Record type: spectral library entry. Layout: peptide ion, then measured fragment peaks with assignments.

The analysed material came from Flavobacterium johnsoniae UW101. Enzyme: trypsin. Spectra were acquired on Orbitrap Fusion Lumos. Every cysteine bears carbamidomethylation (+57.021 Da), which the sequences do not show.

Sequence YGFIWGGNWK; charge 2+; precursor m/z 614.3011
113.68, 8%
120.08, 77% <immonium F>
123.89, 7%
125.33, 8%
127.25, 10%
129.10, 9% <y1-H2O>
136.08, 42% <immonium Y>
147.11, 14% <y1>
152.53, 10%
159.09, 14% <immonium W>
161.32, 9%
178.21, 19%
188.34, 10%
188.56, 11%
188.83, 9%
194.13, 11%
205.36, 10%
205.84, 11%
221.09, 27% <b2>
231.11, 19%
233.17, 18%
250.74, 12%
272.17, 18%
277.76, 11%
368.16, 40% <b3>
410.20, 17%
457.84, 12%
561.28, 30% <y5>
632.96, 15%
694.02, 13%
747.36, 100% <y6>
860.44, 33% <y7>
947.53, 12%
1113.47, 12%
Posterior probability: 99%

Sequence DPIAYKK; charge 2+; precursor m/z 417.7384
110.07, 6%
112.09, 6%
125.07, 7%
129.10, 5%
129.10, 100% <y1-H2O>
130.09, 21% <y1-NH3>
133.73, 5%
136.07, 98% <immonium Y>
147.11, 26% <y1>
150.15, 5%
167.08, 8%
175.12, 30%
183.15, 26% <int(PI-CO)>
185.09, 45% <a2>
185.13, 15% <int(IA)>
196.06, 7%
211.14, 10% <int(PI)>
213.09, 34% <b2>
226.12, 14%
234.22, 6%
235.14, 71%
243.15, 11%
257.20, 8% <y2-H2O>
263.14, 13%
275.21, 34% <y2>
280.24, 8%
287.19, 7%
292.16, 32% <int(YK)>
326.17, 13% <b3>
360.23, 21% <y6^2>
389.25, 9%
393.27, 7%
400.19, 7%
438.27, 21% <y3>
460.29, 17%
509.31, 67% <y4>
545.33, 10%
573.37, 50%
622.39, 33% <y5>
672.44, 9%
Posterior probability: 99%

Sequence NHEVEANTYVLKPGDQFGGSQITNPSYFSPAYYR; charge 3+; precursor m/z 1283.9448
175.12, 9% <y1>
207.09, 6%
235.08, 30% <b2-NH3>
252.11, 81% <b2>
270.11, 6% <int(PGD)>
363.14, 7% <b3-H2O>
364.13, 14% <b3-NH3>
381.15, 57% <b3>
398.17, 11% <int(PGDQ)>
463.19, 6% <b4-NH3>
480.22, 25% <b4>
592.24, 7% <b5-NH3>
609.26, 18% <b5>
663.27, 6% <b6-NH3>
669.33, 27% <y5>
680.30, 12% <b6>
756.37, 23% <y6>
794.34, 10% <b7>
874.37, 8%
877.38, 9% <b8-H2O>
895.39, 11% <b8>
903.43, 23% <y7>
987.45, 7%
1040.44, 11% <b9-H2O>
1058.45, 15% <b9>
1066.50, 15% <y8>
1140.50, 10% <b10-NH3>
1153.53, 9% <y9>
1157.52, 23% <b10>
1202.54, 10%
1226.57, 10% <y22^2>
1250.58, 100% <y10>
1270.61, 14% <b11>
1290.61, 12% <y23^2>
1347.64, 7%
1364.62, 30% <y11>
1398.71, 7% <b12>
1465.67, 42% <y12>
1578.75, 12% <y13>
1907.89, 8% <y17>
Posterior probability: 99%

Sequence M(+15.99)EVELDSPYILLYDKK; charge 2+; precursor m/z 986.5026
185.09, 17% <int(SP)>
213.09, 16% <b2-CH4SO>
229.12, 20% <int(EV)>
244.13, 17% <int(DK)>
249.09, 44% <a2>
259.07, 29% <b2-H2O>
261.12, 16% <int(PY)>
271.14, 86%
275.21, 44% <y2>
277.09, 92% <b2>
312.16, 32% <b3-CH4SO>
348.16, 20% <a3>
374.21, 20% <int(PYI)>
376.15, 100% <b3>
384.22, 43%
390.24, 24% <y3>
441.20, 17% <b4-CH4SO>
505.20, 32% <b4>
553.30, 40% <y4>
620.35, 17% <y10^2>
666.38, 32% <y5>
689.35, 18%
745.41, 19%
745.91, 20%
768.47, 87%
779.47, 36% <y6>
938.58, 61%
1091.55, 17%
1108.68, 83%
1152.67, 47% <y9>
1204.63, 16%
1223.71, 74%
1239.70, 44% <y10>
1352.75, 77%
1354.73, 62% <y11>
1467.81, 24% <y12>
1468.81, 26% <y12+i>
1489.81, 98%
1588.88, 29%
1596.85, 33% <y13>
Posterior probability: 99%